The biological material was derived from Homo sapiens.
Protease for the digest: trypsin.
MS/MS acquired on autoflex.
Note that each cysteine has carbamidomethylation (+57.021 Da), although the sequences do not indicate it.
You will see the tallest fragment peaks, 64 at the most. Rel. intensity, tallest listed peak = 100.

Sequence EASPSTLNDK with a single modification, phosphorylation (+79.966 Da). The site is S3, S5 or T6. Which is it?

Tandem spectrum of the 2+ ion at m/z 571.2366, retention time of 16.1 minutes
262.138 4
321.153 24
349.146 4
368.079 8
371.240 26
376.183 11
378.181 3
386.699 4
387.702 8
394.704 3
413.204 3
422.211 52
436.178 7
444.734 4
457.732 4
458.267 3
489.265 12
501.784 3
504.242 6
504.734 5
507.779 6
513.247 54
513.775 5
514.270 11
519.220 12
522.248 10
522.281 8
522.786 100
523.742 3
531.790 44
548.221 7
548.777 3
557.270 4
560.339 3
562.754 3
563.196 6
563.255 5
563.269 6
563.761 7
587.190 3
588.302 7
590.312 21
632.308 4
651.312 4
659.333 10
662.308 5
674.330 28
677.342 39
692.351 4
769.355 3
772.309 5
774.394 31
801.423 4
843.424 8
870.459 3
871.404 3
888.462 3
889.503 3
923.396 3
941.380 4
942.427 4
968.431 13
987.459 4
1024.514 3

Site assignment: S3 (EAS[+79.9663]PSTLNDK). S3, not S5, is consistent with y7++ at 387.702, y6+ at 677.342 and y7+ at 774.394. The evidence from y5+ at 590.312, y6+ at 677.342 and y7+ at 774.394 fits S3 and not T6.

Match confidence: near certain
Explained peaks:
| m/z | ion |
|---|---|
| 262.138 | y2+ |
| 368.079 | b3+ |
| 376.183 | y3+ |
| 387.702 | y7++ |
| 422.211 | y8-H3PO4++ |
| 457.732 | y9-H3PO4++ |
| 489.265 | y4+ |
| 522.248 | p-H3PO4++ |
| 590.312 | y5+ |
| 659.333 | y6-H2O+ |
| 677.342 | y6+ |
| 774.394 | y7+ |
| 843.424 | y8-H3PO4+ |
| 923.396 | y8-H2O+ |
| 941.380 | y8+ |